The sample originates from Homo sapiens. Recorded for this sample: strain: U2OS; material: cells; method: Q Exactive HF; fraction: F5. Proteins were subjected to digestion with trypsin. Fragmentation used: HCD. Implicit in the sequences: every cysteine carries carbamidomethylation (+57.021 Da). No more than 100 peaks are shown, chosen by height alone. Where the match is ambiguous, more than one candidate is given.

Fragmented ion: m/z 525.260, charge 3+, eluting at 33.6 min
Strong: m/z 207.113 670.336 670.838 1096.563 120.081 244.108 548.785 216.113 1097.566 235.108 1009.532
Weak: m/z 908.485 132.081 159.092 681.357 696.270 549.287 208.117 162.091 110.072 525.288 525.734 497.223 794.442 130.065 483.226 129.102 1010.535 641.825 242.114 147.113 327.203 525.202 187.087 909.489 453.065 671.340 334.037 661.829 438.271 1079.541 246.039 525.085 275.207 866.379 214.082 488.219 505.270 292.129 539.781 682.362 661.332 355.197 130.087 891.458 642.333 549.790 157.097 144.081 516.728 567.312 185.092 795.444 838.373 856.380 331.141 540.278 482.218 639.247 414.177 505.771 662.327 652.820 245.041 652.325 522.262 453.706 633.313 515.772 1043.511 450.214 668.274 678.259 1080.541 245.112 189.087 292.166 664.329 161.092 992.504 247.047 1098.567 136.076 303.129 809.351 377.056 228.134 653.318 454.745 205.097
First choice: SFGWSTNLNEYKK - 0.99
Mods: none
Protein match: Zinc finger protein 721 (ZNF721, Q8TF20)
Location: 721-733
Organism: Homo sapiens
Observed mass: 1572.758 Da
Stretches of unproven order: S1-F2
Fragment ions: 120.081 = Imm-F, 129.102 = y1-H2O, 130.087 = y1-NH3, 136.076 = Imm-Y, 147.113 = y1, 159.092 = Imm-W, 161.092 = int. ST-CO, 189.087 = int. ST, 205.097 = int. FG, 207.113 = a2, 208.117 = a2 isotope, 216.113 = int. GW-CO, 228.134 = int. NL, 235.108 = b2, 244.108 = int. GW, 245.112 = int. GW isotope, 275.207 = y2, 292.129 = b3, 292.166 = int. YK, 303.129 = int. STN, 331.141 = int. GWS, 438.271 = y3, 454.745 = y7^2, 505.270 = y8^2, 505.771 = y8^2 isotope, 539.781 = y9-H2O^2, 548.785 = y9^2, 549.287 = y9^2 isotope, 549.790 = y9^2 2nd isotope, 567.312 = y4, 633.313 = y10-NH3^2, 641.825 = y10^2, 661.332 = y11-H2O^2, 661.829 = y11-NH3^2, 662.327 = y11-NH3^2 isotope, 664.329 = y5-NH3, 670.336 = y11^2, 670.838 = y11^2 isotope, 671.340 = y11^2 2nd isotope, 681.357 = y5, 682.362 = y5 isotope, 794.442 = y6, 795.444 = y6 isotope, 891.458 = y7-NH3, 908.485 = y7, 909.489 = y7 isotope, 992.504 = y8-NH3, 1009.532 = y8, 1010.535 = y8 isotope, 1079.541 = y9-NH3, 1080.541 = y9-NH3 isotope, 1096.563 = y9, 1097.566 = y9 isotope, 1098.567 = y9 2nd isotope